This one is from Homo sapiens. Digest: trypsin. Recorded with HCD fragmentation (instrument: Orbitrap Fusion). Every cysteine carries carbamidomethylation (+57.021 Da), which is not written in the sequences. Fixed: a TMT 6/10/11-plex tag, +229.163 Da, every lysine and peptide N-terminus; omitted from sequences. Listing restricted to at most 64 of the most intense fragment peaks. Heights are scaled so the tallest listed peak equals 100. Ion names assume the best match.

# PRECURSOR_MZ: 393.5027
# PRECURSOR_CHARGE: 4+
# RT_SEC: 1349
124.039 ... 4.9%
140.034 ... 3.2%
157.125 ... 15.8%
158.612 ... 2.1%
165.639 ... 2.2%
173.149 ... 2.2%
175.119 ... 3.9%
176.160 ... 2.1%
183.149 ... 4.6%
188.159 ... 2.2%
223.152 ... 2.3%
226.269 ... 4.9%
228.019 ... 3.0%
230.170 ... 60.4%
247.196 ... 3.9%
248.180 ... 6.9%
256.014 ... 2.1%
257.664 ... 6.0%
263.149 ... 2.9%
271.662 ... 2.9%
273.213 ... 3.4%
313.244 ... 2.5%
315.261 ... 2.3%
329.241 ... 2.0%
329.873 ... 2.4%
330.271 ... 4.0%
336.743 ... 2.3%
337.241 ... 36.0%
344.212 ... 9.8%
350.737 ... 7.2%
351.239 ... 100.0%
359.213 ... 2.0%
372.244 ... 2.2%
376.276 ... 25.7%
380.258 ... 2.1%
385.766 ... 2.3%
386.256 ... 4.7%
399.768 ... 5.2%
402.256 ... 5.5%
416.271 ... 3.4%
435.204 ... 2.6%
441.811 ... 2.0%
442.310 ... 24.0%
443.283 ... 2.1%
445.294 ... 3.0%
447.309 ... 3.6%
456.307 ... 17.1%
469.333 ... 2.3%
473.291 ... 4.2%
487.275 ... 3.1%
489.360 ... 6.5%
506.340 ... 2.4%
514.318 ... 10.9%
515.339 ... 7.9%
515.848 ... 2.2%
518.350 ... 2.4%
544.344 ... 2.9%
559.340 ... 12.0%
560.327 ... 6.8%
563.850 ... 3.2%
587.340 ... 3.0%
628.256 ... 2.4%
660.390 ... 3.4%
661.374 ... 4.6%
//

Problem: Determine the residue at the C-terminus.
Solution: That is lysine (K).

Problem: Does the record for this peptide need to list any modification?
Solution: Yes, it bears dehydration on S7.

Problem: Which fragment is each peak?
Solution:
y1 376.276
y2 445.294
y2²⁺ 223.152
y3 559.340
y4 660.390
b1 344.212
b2²⁺ 351.239
b3²⁺ 399.768
b4²⁺ 456.307
b6²⁺ 563.850
y3-NH3²⁺ 271.662
cleaved tag 230.170

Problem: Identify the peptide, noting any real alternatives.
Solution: NKPITNS[Dehydrated]K 0.85; alternatively NKPIT[Dehydrated]NSK 0.05
Same sequence; the site is what is uncertain.

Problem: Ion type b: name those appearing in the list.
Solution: b1, b2, b3, b4 and b6.

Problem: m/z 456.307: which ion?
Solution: The m/z 456.307 peak is b4²⁺, meaning the first 4 residues (NKPI), charge 2+.